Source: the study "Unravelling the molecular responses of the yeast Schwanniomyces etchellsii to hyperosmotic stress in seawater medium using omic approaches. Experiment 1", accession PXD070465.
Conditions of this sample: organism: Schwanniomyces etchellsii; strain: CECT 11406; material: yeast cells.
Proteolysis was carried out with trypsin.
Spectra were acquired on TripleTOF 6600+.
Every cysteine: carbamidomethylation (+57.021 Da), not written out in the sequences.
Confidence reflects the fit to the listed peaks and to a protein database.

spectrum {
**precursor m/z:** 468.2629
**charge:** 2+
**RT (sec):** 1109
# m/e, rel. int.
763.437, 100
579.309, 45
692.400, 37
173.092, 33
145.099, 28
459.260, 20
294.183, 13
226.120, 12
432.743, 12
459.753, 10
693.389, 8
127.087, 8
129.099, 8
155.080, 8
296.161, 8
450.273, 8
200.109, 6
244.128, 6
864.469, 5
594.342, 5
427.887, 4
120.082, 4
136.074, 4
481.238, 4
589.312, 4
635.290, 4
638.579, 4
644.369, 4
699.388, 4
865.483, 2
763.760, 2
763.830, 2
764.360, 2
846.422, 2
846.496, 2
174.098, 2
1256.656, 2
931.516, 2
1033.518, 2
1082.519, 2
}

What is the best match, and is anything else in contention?
- ATAIEGVFK, 0.99

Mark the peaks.
120.08 (immonium F) | 145.10 (a2) | 155.08 (b2-18) | 173.09 (b2) | 174.10 (b2 iso1) | 226.12 (b3-18) | 244.13 (b3) | 294.18 (y2) | 432.74 (y8(2+)) | 450.27 (y4) | 459.26 (precursor-18(2+)) | 459.75 (precursor-17(2+)) | 579.31 (y5) | 692.40 (y6) | 763.44 (y7) | 864.47 (y8)